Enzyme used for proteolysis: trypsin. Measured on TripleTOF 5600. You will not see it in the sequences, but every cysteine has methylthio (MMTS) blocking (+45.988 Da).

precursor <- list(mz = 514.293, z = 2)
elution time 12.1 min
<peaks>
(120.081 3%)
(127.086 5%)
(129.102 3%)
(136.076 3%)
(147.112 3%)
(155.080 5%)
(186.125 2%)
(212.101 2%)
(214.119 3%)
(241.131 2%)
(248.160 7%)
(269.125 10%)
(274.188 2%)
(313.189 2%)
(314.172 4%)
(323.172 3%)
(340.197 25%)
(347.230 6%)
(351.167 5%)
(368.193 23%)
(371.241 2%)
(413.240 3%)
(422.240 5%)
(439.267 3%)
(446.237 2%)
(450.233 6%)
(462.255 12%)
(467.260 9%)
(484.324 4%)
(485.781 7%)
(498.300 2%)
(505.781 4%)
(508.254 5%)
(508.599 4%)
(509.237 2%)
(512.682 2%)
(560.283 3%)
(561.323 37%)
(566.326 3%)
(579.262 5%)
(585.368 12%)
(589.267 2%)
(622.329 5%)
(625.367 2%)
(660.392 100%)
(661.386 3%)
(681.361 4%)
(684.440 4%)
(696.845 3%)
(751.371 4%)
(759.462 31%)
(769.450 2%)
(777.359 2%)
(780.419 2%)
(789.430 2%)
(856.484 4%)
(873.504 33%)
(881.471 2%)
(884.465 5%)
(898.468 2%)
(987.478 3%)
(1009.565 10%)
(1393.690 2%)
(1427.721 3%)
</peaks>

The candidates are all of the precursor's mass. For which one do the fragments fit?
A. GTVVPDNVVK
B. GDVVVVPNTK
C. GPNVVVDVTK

C, i.e. GPNVVVDVTK. Matching the b and y ions to the spectrum gives 3 for A, 5 for B and 17 for C.

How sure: 0.99
Ions assigned: 127.086: a2, 129.102: y1-H2O, 147.112: y1, 155.080: b2, 186.125: int. NV-CO, 212.101: int. PN, 214.119: int. NV, 241.131: a3, 248.160: y2, 269.125: b3, 313.189: int. NVV, 314.172: int. VVD, 340.197: a4, 347.230: y3, 351.167: b4-NH3, 368.193: b4, 413.240: int. VVVD, 439.267: a5, 450.233: b5-NH3, 462.255: y4, 467.260: b5, 485.781: y9++, 505.781: precursor-NH3++, 561.323: y5, 566.326: b6, 660.392: y6, 681.361: b7, 759.462: y7, 780.419: b8, 856.484: y8-NH3, 873.504: y8, 881.471: b9